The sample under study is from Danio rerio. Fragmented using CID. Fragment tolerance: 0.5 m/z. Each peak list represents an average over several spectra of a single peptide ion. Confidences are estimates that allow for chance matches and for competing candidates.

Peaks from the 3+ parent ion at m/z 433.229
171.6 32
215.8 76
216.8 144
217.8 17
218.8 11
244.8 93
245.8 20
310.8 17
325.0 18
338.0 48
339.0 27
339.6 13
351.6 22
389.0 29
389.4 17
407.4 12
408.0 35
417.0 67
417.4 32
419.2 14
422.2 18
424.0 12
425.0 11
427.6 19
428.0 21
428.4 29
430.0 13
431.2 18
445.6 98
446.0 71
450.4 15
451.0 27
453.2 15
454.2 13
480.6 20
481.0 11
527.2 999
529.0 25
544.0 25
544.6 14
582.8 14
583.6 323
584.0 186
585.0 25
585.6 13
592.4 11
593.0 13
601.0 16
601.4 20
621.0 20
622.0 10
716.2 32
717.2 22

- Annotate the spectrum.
  y2+ at 338.0 | y6++ at 389.0 | y7++ at 445.6 | y8++ at 527.2 | y9++ at 583.6 | b2+ at 244.8 | b3+ at 408.0 | b8++ at 480.6 | a2+ at 216.8

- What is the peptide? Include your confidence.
  MLYLRPGEYR
Est. probability: 99%

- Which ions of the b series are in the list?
  b2, b3 and b8.